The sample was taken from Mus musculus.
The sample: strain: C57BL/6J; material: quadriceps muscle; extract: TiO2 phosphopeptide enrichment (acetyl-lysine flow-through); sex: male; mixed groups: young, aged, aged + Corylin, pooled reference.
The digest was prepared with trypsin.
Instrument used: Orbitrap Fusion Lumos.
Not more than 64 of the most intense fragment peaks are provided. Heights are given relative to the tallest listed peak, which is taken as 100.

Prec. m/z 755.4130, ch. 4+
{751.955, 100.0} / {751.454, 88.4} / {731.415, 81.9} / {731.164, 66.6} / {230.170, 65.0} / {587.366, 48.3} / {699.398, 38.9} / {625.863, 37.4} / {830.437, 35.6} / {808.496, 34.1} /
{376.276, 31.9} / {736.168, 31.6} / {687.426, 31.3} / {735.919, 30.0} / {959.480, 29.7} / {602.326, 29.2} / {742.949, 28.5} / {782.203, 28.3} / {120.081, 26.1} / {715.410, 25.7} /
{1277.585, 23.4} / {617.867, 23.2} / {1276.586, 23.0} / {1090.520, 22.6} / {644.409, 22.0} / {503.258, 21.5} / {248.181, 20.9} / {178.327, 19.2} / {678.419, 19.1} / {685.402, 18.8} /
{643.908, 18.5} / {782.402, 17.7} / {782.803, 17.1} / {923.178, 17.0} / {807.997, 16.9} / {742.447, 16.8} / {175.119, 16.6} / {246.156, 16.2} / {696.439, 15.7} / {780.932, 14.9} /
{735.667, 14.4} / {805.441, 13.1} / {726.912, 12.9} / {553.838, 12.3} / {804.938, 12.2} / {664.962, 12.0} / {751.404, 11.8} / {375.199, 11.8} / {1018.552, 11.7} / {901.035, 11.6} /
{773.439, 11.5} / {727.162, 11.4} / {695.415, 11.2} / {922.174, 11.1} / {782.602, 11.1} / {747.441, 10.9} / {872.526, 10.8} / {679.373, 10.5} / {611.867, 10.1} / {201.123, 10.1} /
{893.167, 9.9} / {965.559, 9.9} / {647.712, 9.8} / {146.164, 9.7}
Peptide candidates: {"[TMT6plex]-KK[TMT6plex]LETDISQIQGEMEDIVQEAR": "60%", "K[TMT6plex]K[TMT6plex]LETDISQIQGEMEDIVQEAR": "35%"}
Positional isomers that this scan does not fully resolve.
Ion assignments (best match): {"175.119": "y1 +R", "246.156": "y2 +A", "375.199": "y3 +E", "503.258": "y4 +Q", "602.326": "y5 +V", "715.410": "y6 +I", "830.437": "y7 +D", "959.480": "y8 +E", "1090.520": "y9 +M", "1276.586": "y11 +GE", "587.366": "b6 2+", "643.908": "b7 2+ +I", "687.426": "b8 2+ +S", "751.454": "b9 2+ +Q", "807.997": "b10 2+ +I", "678.419": "b8-H2O 2+", "742.447": "b9-H2O 2+", "230.170": "tag ion", "644.409": "b7 2+ isotope", "742.949": "b9-H2O 2+ isotope", "751.955": "b9 2+ isotope", "1277.585": "y11 isotope"}